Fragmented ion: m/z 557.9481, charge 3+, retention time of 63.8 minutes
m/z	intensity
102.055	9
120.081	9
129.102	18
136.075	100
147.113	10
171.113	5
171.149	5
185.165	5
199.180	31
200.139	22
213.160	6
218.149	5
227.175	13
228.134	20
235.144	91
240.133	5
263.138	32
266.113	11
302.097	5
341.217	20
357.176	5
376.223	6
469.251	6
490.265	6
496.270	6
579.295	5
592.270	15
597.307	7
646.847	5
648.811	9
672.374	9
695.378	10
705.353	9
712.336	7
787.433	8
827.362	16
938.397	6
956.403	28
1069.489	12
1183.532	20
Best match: YVLINIEDDQGHQK (99%)
Modifications: none
Formula: C73H114N20O25
Calculated mass: 1670.8264 Da
Mass error: -2.3 ppm
Intensity explained: 85%
Fragment matches: Imm-Y = 136.075, a2 = 235.144, b2 = 263.138, int. LI-CO = 199.180, y8 = 956.403, int. IN-CO = 200.139, y10 = 1183.532, int. LIN = 341.217, int. IN = 228.134, y1-H2O = 129.102, y7 = 827.362, y10²⁺ = 592.270, int. LI = 227.175, y9 = 1069.489, y1 = 147.113, Imm-E = 102.055, y11²⁺ = 648.811, y12²⁺ = 705.353, y6 = 712.336, y5 = 597.307, y8-H2O = 938.397, y4 = 469.251, b3 = 376.223, int. VL = 213.160, int. VL-CO = 185.165, int. NIE = 357.176

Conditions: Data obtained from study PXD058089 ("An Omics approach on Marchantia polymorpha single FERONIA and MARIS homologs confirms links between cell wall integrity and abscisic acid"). Sample species: Marchantia polymorpha. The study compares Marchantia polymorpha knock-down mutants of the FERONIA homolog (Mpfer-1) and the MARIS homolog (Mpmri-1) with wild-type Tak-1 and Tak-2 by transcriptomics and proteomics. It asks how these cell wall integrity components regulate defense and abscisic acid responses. Conditions of this sample: run type: fraction series; material: thallus with rhizoids; pooled conditions: Tak-1, Tak-2, Mpfer-1, Mpmri-1; extract: strong cation exchange fractionation; fraction: SCX fraction 7. Digestion protease: trypsin. Instrument used: Q Exactive Plus. Fragmentation used: HCD.